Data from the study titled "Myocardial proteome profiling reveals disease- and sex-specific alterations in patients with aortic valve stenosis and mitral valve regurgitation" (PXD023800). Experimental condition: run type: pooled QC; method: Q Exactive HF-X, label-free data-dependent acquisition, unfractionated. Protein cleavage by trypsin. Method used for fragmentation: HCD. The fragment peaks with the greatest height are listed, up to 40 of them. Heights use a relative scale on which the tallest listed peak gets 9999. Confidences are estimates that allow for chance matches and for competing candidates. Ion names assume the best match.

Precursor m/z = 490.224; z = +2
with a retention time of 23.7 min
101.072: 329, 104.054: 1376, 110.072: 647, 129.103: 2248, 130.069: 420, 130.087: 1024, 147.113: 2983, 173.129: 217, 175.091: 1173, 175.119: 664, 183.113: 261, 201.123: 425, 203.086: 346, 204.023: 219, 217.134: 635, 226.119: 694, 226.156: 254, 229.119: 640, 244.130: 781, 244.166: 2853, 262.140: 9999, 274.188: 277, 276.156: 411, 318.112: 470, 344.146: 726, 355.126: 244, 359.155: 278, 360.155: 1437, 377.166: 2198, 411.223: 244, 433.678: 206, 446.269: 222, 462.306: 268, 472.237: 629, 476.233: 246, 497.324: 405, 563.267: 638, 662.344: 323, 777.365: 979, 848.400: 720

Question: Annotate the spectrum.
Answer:
104.054,imm M
129.103,y1-H2O
130.087,y1-NH3
147.113,y1
175.091,a2
203.086,b2
276.156,y2
318.112,b3
476.233,y4
563.267,y5
662.344,y6
777.365,y7
848.400,y8

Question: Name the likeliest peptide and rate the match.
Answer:
- MADVSAEEK, probability 0.99

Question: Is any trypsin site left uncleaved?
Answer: The peptide contains none.